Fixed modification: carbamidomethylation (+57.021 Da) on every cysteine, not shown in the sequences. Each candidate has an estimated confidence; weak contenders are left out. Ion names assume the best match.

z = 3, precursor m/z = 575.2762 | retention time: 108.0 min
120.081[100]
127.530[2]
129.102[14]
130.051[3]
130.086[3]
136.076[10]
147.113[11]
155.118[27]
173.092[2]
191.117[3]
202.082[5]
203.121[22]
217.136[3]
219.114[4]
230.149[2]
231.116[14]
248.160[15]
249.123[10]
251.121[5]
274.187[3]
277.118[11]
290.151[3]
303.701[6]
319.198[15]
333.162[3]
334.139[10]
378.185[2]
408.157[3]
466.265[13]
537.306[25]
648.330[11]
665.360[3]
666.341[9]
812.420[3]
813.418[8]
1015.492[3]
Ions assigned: 147.113 is y1 +K, 248.160 is y2 +T, 319.198 is y3 +A, 466.265 is y4 +F, 537.306 is y5 +A, 665.360 is y6 +Q, 231.116 is b2 +VM, 378.185 is b3 +F, 129.102 is y1-H2O, 130.086 is y1-NH3, 230.149 is y2-H2O, 648.330 is y6-NH3, 203.121 is a2, 173.092 is AT internal, 191.117 is AF-CO internal, 202.082 is SN internal, 219.114 is AF internal, 249.123 is FE-CO internal, 277.118 is FE internal, 290.151 is AFA internal, 334.139 is FEG internal, 408.157 is MFE internal, 120.081 is imm(F)
Leading candidate: VMFEGFSNFQAFATK, high
Modified residues: none
Formula: C81H114N18O22S
Calculated mass: 1722.8076 Da
Error: -0.5 ppm
Backbone bonds with an ion: 8 of 14
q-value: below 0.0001

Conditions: The origin of the sample is Streptococcus mutans serotype C. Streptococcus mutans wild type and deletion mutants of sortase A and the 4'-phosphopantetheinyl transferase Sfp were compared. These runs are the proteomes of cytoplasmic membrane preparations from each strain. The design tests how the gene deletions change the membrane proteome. Cleavage enzyme: trypsin. Instrument for these spectra: Q Exactive HF.